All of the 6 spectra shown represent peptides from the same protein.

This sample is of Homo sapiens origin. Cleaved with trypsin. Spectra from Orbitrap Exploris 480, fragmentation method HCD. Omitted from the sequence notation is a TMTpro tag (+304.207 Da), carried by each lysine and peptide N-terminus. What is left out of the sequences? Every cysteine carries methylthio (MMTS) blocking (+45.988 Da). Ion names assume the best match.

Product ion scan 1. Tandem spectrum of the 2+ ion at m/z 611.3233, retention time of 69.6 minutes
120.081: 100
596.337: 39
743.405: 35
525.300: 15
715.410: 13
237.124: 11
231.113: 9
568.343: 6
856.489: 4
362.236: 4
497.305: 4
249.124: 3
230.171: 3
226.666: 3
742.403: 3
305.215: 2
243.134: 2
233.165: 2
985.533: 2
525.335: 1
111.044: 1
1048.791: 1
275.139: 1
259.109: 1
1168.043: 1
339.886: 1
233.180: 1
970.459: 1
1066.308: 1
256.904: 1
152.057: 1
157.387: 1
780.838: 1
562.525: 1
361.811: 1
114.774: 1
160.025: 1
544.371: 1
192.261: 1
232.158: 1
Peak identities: 237.124 y2 +FA, 362.236 b1 +G, 525.300 b2 +Y, 596.337 b3 +A, 743.405 b4 +F, 856.489 b5 +I, 985.533 b6 +E, 497.305 a2, 568.343 a3, 715.410 a4, 243.134 internal IE, 120.081 F immonium, 305.215 whole tag
Call: GYAFIEFA [confident]

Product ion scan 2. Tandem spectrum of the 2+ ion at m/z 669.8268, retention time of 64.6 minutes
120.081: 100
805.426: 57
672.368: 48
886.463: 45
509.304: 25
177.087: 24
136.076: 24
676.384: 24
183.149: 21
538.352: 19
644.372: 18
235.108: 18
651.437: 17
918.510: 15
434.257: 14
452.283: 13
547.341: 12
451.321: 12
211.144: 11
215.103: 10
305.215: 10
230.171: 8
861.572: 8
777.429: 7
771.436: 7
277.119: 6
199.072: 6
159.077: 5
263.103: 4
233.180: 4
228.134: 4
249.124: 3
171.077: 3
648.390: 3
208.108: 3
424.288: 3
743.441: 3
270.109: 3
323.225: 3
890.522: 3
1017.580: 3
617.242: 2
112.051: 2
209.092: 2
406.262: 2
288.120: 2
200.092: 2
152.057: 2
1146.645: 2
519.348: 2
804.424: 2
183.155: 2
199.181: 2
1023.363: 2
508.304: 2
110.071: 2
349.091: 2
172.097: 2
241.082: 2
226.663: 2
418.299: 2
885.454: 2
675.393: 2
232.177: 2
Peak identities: 177.087 y2 +SA, 452.283 b1 +F, 509.304 b2 +G, 672.368 b3 +Y, 771.436 b4 +V, 886.463 b5 +D, 159.077 y2-H2O, 288.120 y3-H2O, 424.288 a1, 644.372 a3, 743.441 a4, 215.103 internal VD, 235.108 internal DF-CO, 249.124 internal FE-CO, 263.103 internal DF, 277.119 internal FE, 120.081 F immonium, 136.076 Y immonium, 305.215 whole tag
Call: FGYVDFESA [confident]

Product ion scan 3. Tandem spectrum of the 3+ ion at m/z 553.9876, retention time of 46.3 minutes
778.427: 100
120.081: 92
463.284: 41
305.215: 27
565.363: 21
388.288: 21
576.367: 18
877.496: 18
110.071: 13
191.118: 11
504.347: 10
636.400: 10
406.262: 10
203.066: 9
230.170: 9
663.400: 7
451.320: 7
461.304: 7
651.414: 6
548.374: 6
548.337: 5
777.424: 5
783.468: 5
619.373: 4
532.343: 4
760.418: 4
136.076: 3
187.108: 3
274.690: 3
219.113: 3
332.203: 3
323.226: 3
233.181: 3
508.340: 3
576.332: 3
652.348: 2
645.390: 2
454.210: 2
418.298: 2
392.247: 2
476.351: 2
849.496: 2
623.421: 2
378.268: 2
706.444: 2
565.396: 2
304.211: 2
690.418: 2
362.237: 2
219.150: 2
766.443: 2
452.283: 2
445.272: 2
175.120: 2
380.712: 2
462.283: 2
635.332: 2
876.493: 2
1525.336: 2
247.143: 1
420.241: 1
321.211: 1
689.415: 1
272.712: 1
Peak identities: 565.363 y2 +KN, 636.400 y3 +A, 783.468 y4 +F, 406.262 b1 +T, 463.284 b2 +G, 576.367 b3 +I, 663.400 b4 +S, 778.427 b5 +D, 877.496 b6 +V, 548.337 y2-NH3, 619.373 y3-NH3, 766.443 y4-NH3, 445.272 b2-H2O, 645.390 b4-H2O, 760.418 b5-H2O, 378.268 a1, 548.374 a3, 849.496 a6, 191.118 internal FA-CO, 203.066 internal SD, 219.113 internal FA, 219.150 internal VF-CO, 247.143 internal VF, 476.351 internal AK-CO, 504.347 internal AK, 651.414 internal FAK, 120.081 F immonium, 305.215 whole tag
Call: TGISDVFAKN [confident]

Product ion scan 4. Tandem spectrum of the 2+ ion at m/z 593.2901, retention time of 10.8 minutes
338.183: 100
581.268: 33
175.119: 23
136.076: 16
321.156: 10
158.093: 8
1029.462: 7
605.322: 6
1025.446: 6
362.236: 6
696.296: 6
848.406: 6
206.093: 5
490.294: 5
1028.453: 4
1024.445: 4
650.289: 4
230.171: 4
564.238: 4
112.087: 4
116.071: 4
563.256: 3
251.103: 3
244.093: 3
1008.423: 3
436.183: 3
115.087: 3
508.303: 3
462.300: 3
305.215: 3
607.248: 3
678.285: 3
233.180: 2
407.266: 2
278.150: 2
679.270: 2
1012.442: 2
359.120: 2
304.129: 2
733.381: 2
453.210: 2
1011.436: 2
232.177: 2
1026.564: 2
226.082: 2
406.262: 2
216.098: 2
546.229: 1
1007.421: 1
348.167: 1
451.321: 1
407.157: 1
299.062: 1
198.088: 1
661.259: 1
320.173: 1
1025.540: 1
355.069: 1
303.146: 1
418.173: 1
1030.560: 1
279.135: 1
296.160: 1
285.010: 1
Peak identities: 175.119 y1 +R, 338.183 y2 +Y, 453.210 y3 +D, 581.268 y4 +Q, 696.296 y5 +N[Deamidated], 362.236 b1 +G, 490.294 b2 +Q, 605.322 b3 +N[Deamidated], 733.381 b4 +Q, 848.406 b5 +D, 158.093 y1-NH3, 320.173 y2-H2O, 321.156 y2-NH3, 436.183 y3-NH3, 563.256 y4-H2O, 564.238 y4-NH3, 678.285 y5-H2O, 679.270 y5-NH3, 462.300 a2, 216.098 internal QN[Deamidated]-CO, 244.093 internal QN[Deamidated], 359.120 internal N[Deamidated]QD, 407.157 internal QDY, 112.087 R-NH3 immonium, 136.076 Y immonium, 305.215 whole tag
Call: GQN[Deamidated]QDYR [confident]

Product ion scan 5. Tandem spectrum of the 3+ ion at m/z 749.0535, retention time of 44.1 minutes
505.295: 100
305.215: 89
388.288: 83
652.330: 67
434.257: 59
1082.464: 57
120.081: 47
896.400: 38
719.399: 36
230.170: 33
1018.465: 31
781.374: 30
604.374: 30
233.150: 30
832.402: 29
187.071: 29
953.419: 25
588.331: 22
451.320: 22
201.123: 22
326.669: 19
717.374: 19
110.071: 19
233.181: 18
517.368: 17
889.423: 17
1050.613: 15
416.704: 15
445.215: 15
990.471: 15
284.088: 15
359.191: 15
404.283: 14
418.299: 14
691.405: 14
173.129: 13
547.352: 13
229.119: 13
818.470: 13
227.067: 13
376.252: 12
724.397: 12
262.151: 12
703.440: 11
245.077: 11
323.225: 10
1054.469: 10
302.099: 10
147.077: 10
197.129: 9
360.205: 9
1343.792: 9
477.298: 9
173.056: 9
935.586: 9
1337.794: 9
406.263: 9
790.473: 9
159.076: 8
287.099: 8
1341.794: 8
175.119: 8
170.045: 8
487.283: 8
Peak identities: 233.150 y2 +TL, 935.586 y6, 1050.613 y7 +D, 434.257 b1 +E, 505.295 b2 +A, 652.330 b3 +M[Oxidation], 781.374 b4 +E, 896.400 b5 +D, 953.419 b6 +G, 1082.464 b7 +E, 487.283 b2-H2O, 588.331 b3-CH4SO, 717.374 b4-CH4SO, 832.402 b5-CH4SO, 889.423 b6-CH4SO, 1018.465 b7-CH4SO, 406.263 a1, 477.298 a2, 1054.469 a7, 284.088 internal EDG-H2O, 287.099 internal DGN, 302.099 internal EDG, 604.374 internal GNK, 703.440 internal GNKV, 719.399 internal DGNK, 305.215 whole tag
Call: EAM[Oxidation]EDGEIDGNKVTL [confident]

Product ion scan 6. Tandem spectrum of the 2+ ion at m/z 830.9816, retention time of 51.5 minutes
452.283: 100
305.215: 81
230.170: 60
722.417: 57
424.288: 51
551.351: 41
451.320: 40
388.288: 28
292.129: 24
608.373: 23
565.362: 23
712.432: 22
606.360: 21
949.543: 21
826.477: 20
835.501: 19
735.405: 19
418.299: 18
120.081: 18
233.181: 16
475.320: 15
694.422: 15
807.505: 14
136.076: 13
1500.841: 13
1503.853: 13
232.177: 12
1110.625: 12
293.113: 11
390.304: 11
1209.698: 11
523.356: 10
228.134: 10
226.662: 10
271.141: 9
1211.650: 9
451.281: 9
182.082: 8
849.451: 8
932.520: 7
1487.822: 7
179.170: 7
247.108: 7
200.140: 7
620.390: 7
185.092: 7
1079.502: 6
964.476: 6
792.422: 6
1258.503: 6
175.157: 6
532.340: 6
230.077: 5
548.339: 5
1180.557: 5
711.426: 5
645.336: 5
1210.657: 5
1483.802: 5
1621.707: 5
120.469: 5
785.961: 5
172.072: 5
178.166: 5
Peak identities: 451.320 y1 +K, 565.362 y2 +N, 712.432 y3 +F, 826.477 y4 +N, 1110.625 y7 +GNL, 1209.698 y8 +V, 452.283 b1 +F, 551.351 b2 +V, 608.373 b3 +G, 722.417 b4 +N, 835.501 b5 +L, 949.543 b6 +N, 1210.657 b8 +FN, 548.339 y2-NH3, 694.422 y3-H2O, 932.520 b6-NH3, 424.288 a1, 523.356 a2, 807.505 a5, 172.072 internal GN, 200.140 internal NL-CO, 228.134 internal NL, 271.141 internal VGN, 120.081 F immonium, 305.215 whole tag
Call: FVGNLNFNK [confident]

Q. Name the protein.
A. Nucleolin (NCL, P19338).

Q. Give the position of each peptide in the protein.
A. FVGNLNFNK (310-318), TGISDVFAKN (325-334), FGYVDFESA (349-357), GQNQDYR (468-474), GYAFIEFA (524-531), EAMEDGEIDGNKVTL (628-642).

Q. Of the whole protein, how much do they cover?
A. 8% of the sequence (58 out of 710 residues).